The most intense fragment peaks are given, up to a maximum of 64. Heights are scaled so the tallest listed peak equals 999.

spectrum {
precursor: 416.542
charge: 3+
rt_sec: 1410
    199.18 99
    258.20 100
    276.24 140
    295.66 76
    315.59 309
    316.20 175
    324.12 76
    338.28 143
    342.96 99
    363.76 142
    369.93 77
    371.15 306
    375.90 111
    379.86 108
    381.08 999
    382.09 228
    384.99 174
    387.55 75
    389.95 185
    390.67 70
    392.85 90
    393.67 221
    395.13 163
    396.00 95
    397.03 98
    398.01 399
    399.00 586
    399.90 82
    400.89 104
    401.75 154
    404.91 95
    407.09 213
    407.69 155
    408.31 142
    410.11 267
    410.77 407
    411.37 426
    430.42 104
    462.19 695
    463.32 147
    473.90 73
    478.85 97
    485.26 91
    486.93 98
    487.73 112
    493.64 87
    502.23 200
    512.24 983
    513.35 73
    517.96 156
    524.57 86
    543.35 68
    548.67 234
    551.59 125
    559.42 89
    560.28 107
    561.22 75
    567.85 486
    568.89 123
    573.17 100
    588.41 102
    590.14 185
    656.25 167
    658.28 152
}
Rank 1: LMHYLQGEEK
Confidence: 0.99
Could also be: none in contention
Elemental formula: C55H86N14O17S | Bond coverage: 5 of 9 | Neutral mass: 1246.604 Da | Residues whose order the peaks leave open: H3-L5, G7-E8, E9-K10
Peaks accounted for:
m/z 276.24: y(2)
m/z 295.66: y(5) 2+
m/z 393.67: b(6) 2+
m/z 410.77: precursor-H2O 3+
m/z 462.19: y(4)
m/z 463.32: y(4) isotope
m/z 486.93: b(8) 2+
m/z 502.23: y(8) 2+
m/z 567.85: y(9) 2+
m/z 590.14: y(5)
m/z 658.28: b(5)

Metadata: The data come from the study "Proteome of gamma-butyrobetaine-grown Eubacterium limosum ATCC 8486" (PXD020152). The material is from Eubacterium limosum. Recorded for this sample: strain: ATCC 8486; genome: CP019962.1; material: cells; treatment: gamma-butyrobetaine as growth substrate; dose: 50 mM; medium: defined anaerobic low salt medium. Digestion protease: trypsin. The peptides were measured on Orbitrap Fusion. Fragment tolerance: 0.5 m/z.